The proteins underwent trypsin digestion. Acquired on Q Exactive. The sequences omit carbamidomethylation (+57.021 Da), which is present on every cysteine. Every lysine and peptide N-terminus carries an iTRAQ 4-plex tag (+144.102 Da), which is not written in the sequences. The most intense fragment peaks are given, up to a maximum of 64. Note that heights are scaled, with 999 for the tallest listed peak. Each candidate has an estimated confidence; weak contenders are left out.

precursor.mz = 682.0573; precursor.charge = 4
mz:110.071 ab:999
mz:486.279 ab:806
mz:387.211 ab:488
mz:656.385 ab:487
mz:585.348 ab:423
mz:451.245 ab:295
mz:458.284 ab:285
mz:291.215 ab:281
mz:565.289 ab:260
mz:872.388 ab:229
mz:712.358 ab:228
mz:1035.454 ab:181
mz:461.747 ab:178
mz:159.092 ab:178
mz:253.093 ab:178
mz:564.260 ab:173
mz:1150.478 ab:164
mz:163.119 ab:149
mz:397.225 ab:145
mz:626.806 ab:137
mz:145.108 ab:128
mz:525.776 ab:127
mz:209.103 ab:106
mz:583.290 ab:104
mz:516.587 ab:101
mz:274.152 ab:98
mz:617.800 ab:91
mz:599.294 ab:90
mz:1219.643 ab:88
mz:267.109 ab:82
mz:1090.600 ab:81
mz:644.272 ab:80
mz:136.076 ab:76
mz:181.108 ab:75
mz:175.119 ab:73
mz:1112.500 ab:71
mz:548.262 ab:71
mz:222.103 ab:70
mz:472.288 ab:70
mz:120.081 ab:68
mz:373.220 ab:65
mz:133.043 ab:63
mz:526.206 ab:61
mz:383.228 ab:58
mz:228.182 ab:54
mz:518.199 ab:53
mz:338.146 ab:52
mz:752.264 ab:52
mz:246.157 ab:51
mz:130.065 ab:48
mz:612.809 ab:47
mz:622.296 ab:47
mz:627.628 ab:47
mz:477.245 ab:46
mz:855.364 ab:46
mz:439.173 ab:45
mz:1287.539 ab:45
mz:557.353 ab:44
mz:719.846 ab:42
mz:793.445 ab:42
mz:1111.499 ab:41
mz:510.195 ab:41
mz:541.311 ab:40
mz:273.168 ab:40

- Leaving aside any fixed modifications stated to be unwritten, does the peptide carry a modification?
  Yes, it bears deamidation on N10.

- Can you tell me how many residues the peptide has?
  20 residues.

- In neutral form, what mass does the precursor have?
  Multiplying (m/z − 1.00728) by 4 gives a neutral mass of 2724.200 Da.

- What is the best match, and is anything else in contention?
  GANVVAHEQN(deam)SWHDYCFNCK [confident, 98%]

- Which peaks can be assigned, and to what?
  y1+ +K	291.215
y2+ +C	451.245
y3+ +N	565.289
y4+ +F	712.358
y5+ +C	872.388
y6+ +Y	1035.454
y7+ +D	1150.478
y8+ +H	1287.539
y8++	644.272
b2+ +GA	273.168
b3+ +N	387.211
b4+ +V	486.279
b5+ +V	585.348
b6+ +A	656.385
b7+ +H	793.445
b7++	397.225
b8++ +E	461.747
b9++ +Q	525.776
b10++ +N(deam)	583.290
b11++ +S	626.806
b12++ +W	719.846
b14+++ +HD	564.260
y3-NH3+	548.262
y5-NH3+	855.364
b11-H2O++	617.800
a4+	458.284
a5+	557.353
AH-CO internal	181.108
AH internal	209.103
HD internal	253.093
HE internal	267.109
AHE internal	338.146
WHD internal	439.173
HEQN(deam) internal	510.195
N(deam)SWH internal	526.206
H immonium	110.071
F immonium	120.081
C(cam) immonium	133.043
Y immonium	136.076
W immonium	159.092
whole tag	145.108

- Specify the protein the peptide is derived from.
  Four and a half LIM domains 4 (Fhl4, Q8CDC8), residues 233 to 252.

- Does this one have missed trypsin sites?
  Zero.

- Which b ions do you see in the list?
  b2, b3, b4, b5, b6, b7, b8, b9, b10, b11, b12 and b14.

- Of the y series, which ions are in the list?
  y1, y2, y3, y4, y5, y6, y7 and y8.